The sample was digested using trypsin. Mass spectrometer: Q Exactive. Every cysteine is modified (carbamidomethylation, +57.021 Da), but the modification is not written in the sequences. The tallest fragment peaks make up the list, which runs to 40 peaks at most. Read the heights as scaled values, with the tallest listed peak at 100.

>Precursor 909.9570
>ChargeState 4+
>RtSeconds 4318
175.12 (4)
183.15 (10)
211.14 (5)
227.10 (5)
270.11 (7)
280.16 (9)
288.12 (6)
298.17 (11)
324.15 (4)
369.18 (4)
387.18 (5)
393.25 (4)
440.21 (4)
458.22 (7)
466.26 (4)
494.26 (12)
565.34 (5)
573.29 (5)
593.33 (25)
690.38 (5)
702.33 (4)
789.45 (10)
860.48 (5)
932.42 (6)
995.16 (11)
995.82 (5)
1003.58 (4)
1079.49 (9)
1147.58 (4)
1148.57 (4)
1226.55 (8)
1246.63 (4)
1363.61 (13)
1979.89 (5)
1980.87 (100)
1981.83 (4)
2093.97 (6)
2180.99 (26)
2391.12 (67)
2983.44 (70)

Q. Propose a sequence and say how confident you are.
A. ADTVAPVPPEGLVPISIPEVYEHFFTEEGFGHR
Estimated confidence: firm
Other possibilities: none found

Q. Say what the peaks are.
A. 175.12 is y1; 573.29 is y5; 702.33 is y6; 932.42 is y8; 1079.49 is y9; 1226.55 is y10; 1363.61 is y11; 1980.87 is y16; 2093.97 is y17; 2180.99 is y18; 2391.12 is y20; 2983.44 is y26; 995.16 is y26 3+; 288.12 is b3; 387.18 is b4; 458.22 is b5; 1147.58 is b12; 270.11 is b3-H2O; 369.18 is b4-H2O; 440.21 is b5-H2O; 183.15 is internal PI-CO; 211.14 is internal PI; 227.10 is internal PE; 280.16 is internal PIS-H2O; 298.17 is internal PIS; 324.15 is internal PPE; 494.26 is internal PPEGL; 593.33 is internal PPEGLV

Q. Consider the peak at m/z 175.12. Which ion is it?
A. m/z 175.12 is due to y1, that is, the last residue (R), charge 1+.

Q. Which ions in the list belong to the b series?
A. b3, b4, b5 and b12.

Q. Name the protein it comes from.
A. PGC-1 and ERR-induced regulator in muscle protein 1 (Perm1, Q149B8), residues 657 to 689.